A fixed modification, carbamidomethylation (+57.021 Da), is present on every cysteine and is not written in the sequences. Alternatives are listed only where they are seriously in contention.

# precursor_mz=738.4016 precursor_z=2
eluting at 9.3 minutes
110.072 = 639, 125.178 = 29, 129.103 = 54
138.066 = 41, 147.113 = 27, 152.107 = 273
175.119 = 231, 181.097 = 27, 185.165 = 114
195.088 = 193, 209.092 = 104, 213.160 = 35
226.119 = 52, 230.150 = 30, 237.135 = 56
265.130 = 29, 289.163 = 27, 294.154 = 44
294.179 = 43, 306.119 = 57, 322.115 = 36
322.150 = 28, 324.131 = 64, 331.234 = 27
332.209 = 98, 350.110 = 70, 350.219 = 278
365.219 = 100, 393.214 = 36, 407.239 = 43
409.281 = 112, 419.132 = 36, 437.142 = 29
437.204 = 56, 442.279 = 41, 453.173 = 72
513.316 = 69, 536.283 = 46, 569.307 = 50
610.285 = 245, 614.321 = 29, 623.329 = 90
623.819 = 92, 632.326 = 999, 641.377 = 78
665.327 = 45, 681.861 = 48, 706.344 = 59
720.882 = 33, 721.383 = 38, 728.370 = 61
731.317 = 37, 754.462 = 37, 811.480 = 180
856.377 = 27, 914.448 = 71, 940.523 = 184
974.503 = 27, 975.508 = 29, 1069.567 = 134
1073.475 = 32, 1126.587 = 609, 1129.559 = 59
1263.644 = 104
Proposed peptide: LVHGEEGLQAAK[Crotonyl]R
Estimated probability: 99%
Mods: crotonylation on K12
Formula: C64H106N20O20
Precursor mass error: -0.4 ppm
Explained intensity: 67%
Bond coverage: 11 of 12
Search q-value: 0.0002
Protein match: Tyrosine--tRNA ligase (tyrS, P0AGK0)
Location: 310-322
Taxon: Escherichia coli
Stretches of unproven order: A11-K12
Annotated peaks: 632.326: y11 2+; 110.072: immonium H; 1126.587: y10; 350.219: b3; 175.119: y1; 195.088: internal HG; 940.523: y8; 811.480: y7; 1069.567: y9; 185.165: a2; 1263.644: y11; 332.209: b3-H2O; 623.819: y11-NH3 2+; 641.377: y5; 453.173: internal HGEE; 513.316: y4; 324.131: internal HGE; 306.119: internal HGE-H2O; 237.135: internal VH; 681.861: y12 2+; 536.283: b5; 665.327: b6; 407.239: b4; 442.279: y3; 754.462: y6; 213.160: b2

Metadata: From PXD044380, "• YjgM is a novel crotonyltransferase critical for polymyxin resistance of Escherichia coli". Sample from Escherichia coli. Recorded for this sample: material: whole-cell protein; genotype: wild type; extract: crotonyl-lysine peptide enrichment. Enzyme: trypsin. Acquisition: HCD on Q Exactive.